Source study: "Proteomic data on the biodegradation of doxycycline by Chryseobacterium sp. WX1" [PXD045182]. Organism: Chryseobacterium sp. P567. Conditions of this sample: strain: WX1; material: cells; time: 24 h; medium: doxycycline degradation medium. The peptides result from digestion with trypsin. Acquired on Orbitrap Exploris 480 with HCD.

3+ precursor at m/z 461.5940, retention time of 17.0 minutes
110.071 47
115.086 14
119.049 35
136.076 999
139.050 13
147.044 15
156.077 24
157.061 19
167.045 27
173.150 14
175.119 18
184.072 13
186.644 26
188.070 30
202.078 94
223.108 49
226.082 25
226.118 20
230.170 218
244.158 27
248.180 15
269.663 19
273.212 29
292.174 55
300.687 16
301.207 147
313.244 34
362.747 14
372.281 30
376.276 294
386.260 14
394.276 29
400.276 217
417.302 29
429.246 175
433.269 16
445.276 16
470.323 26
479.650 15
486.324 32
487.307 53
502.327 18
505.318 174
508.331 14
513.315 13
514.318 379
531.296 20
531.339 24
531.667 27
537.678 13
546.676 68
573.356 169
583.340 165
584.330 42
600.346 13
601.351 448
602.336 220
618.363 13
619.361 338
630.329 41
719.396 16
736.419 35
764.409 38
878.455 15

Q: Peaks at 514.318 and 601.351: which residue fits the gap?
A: A difference of 87.033 is observed; it matches serine (S), residue mass 87.032.

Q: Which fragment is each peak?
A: 136.076: imm(Y) | 230.170: cleaved tag | 244.158: y2-H2O++ | 273.212: a1 | 301.207: b1 | 372.281: a2 | 376.276: y1 | 400.276: b2 | 486.324: a3 | 487.307: y2-H2O | 505.318: y2 | 514.318: b3 | 573.356: a4 | 583.340: b4-H2O | 584.330: b4-NH3 | 601.351: b4 | 602.336: y3-NH3 | 619.361: y3 | 736.419: a5 | 764.409: b5 | 878.455: b6

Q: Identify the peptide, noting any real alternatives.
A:
* [TMT6plex]-AVNSYNEK[TMT6plex] (99%)

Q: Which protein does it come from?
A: T9SS type A sorting domain-containing protein (EU348_20210, A0A411DSN7, Chryseobacterium indologenes), residues 249 to 256.